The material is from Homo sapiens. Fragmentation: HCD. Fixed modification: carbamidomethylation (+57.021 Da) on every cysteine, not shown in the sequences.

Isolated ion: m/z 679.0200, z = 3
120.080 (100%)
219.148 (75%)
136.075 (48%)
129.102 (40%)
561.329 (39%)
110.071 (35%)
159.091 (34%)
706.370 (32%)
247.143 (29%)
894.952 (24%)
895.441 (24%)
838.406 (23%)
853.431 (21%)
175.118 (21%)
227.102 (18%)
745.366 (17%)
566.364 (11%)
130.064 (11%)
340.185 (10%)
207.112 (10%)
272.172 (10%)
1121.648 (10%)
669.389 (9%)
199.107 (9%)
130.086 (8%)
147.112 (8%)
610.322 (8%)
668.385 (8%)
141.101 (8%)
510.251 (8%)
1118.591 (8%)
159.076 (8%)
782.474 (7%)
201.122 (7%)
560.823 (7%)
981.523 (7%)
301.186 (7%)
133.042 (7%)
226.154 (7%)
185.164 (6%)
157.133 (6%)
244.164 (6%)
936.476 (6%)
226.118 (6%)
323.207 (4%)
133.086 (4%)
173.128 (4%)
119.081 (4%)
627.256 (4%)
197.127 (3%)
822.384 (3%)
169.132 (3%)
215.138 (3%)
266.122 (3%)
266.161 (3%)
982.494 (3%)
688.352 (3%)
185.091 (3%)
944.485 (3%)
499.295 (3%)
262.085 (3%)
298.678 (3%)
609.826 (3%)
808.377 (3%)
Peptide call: FVLWDQQHKFPVFMGR [high]
Elemental formula: C98H139N25O21S; Precursor mass error: +4.1 ppm; From protein: Plasma protease C1 inhibitor (SERPING1, P05155); Protein's organism: Homo sapiens; Residues the ladder does not order: D5-Q7, P11-V12, F13-G15
Peak labels: imm. H = 110.071, imm. F = 120.080, imm. W = 159.091, internal-PV-CO = 169.132, y1 = 175.118, internal-PV = 197.127, a2 = 219.148, b2 = 247.143, internal-QH = 266.122, internal-HK = 266.161, y4 = 510.251, y6 = 706.370, y12 2+ = 745.366, y13 2+ = 838.406, y7 = 853.431, y14 2+ = 894.952, y15 2+ = 944.485, y8 = 981.523, y9 = 1118.591